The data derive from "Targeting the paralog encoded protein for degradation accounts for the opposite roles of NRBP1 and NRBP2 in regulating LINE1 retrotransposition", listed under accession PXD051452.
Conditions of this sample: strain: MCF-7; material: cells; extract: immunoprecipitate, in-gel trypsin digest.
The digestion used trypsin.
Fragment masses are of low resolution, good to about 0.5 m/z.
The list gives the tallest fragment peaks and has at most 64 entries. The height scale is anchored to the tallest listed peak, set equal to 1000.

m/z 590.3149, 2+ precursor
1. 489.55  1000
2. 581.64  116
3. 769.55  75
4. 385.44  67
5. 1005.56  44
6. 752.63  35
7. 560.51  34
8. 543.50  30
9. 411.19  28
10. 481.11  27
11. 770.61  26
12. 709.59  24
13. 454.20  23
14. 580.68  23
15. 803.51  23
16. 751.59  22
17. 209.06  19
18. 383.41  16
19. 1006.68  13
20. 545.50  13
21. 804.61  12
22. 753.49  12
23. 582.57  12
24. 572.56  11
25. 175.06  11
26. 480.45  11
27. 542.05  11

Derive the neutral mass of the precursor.
From (m/z − 1.00728) × 2 we get 1178.615 Da.

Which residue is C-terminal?
Arginine, i.e. R.

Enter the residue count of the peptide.
Residues: 10.

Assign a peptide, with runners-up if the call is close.
- SDAHPELVRR (99%)

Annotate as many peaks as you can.
y6²⁺ 385.44
b4 411.19
y8²⁺ 489.55
y4 543.50
p-H2O²⁺ 581.64
y6-H2O 751.59
y6-NH3 752.63
y6-NH3 M+1 753.49
y6 769.55
y6 M+1 770.61
b9 1005.56
b9 M+1 1006.68

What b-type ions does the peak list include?
b4 and b9.